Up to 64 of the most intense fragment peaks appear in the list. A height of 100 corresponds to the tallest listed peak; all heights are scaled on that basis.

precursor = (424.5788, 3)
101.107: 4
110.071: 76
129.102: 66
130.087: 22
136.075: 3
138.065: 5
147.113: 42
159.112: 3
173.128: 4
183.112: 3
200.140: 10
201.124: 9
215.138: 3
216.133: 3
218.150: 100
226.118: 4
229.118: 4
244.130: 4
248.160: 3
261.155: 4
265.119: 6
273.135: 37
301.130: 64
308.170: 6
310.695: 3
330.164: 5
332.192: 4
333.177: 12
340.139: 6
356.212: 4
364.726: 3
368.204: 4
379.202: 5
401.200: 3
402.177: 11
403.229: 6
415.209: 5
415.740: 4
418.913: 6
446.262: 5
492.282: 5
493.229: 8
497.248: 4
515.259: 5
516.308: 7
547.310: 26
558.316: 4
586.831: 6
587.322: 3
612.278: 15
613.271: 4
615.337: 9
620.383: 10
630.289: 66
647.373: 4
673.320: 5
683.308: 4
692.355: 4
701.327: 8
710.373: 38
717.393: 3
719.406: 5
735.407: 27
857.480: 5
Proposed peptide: VSKDKVPEEIK (prob. 90%)
Modified residues: none | Monoisotopic mass: 1270.7133 Da | Backbone bonds with an ion: 4 of 10 | Observed mass: 1270.715 Da
Marked peaks: {"imm. K": 101.107, "y(1)-H2O": 129.102, "y(1)-NH3": 130.087, "y(1)": 147.113, "a(2)": 159.112, "y(5)²⁺": 308.170, "b(5)": 558.316, "y(10)²⁺": 586.831, "y(5)": 615.337}
Probable second peptide in the scan: HYTIDAK (2+), giving y(2) 218.150, b(2) 301.130, y(3) 333.177, b(3) 402.177, y(4) 446.262, b(4) 515.259, y(5) 547.310, b(5) 630.289, b(6) 701.327, y(6) 710.373

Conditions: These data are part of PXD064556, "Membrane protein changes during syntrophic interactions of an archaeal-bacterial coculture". The study's record names Nitratidesulfovibrio vulgaris str. Hildenborough and Methanococcus maripaludis S2. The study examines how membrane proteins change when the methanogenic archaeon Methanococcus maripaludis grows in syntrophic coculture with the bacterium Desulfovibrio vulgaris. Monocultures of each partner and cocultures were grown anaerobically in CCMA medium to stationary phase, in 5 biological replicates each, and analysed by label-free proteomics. The sample: treatment: monoculture; material: whole cells; medium: CCMA medium, anaerobic, 37 °C; time: stationary phase. Digest: trypsin. Instrument: Orbitrap Exploris 480 (fragmentation by HCD).